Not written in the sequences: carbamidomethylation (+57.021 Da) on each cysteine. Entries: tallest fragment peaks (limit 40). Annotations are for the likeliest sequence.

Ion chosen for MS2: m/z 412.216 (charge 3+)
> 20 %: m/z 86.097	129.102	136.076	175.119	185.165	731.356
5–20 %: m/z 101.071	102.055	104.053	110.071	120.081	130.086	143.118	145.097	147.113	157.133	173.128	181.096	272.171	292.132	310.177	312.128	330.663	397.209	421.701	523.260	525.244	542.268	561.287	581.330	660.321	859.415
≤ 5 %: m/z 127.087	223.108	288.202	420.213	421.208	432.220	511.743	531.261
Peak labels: y1 +R at 175.12 | y4 +FNS at 523.26 | y5 +H at 660.32 | y5^2 at 330.66 | y6 +A at 731.36 | y7 +Q at 859.42 | y8^2 +Y at 511.74 | y7-H2O^2 at 421.21 | y7-NH3^2 at 421.70 | a2 at 185.17 | imm(L/I) at 86.10 | imm(Q) at 101.07 | imm(H) at 110.07 | imm(F) at 120.08 | imm(Y) at 136.08
Candidate sequences:
- LVYQAHFNSR - 0.99
Elemental formula: C56H83N17O15 | Calculated monoisotopic mass: 1233.6255 Da | Intensity explained: 61% | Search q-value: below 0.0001 | Observed mass: 1233.626 Da | Order not fixed by the main ion series: L1-V2, F7-S9

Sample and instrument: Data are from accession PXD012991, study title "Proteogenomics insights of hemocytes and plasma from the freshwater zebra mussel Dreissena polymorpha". Sample origin: Dreissena polymorpha. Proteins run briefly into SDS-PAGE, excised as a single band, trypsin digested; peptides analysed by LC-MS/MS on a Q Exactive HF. Enzyme: trypsin.